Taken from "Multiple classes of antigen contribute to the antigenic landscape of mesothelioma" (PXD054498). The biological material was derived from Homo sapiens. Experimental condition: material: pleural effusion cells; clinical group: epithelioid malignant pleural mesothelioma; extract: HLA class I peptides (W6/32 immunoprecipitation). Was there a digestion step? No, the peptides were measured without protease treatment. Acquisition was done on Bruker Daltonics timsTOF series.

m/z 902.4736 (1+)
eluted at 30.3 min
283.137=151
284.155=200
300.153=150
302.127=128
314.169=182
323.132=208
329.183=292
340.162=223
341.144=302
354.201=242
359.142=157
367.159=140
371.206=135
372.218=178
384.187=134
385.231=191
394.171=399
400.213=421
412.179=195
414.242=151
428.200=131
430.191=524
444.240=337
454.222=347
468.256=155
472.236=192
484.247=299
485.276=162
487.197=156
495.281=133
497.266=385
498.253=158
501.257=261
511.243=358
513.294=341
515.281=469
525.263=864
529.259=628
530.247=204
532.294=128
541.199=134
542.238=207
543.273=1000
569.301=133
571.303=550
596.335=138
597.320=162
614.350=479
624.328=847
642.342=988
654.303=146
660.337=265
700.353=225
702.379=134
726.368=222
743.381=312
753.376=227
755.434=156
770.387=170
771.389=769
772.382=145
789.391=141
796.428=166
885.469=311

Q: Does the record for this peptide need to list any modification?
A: No.

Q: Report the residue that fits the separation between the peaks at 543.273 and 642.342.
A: Gap of 99.069 observed, consistent with residue mass 99.068 for valine (V).

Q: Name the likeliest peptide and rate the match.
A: LEAGTAVEL
ID confidence: highly likely

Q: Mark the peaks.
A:
int AVE 300.153
b3 314.169
int GTAV 329.183
a5 444.240
b5-H2O 454.222
b5 472.236
a6 515.281
b6-H2O 525.263
y5 532.294
b6 543.273
y6-H2O 571.303
a7 614.350
b7-H2O 624.328
b7 642.342
a8 743.381
b8-H2O 753.376
b8 771.389
b8 13C 772.382
y8 789.391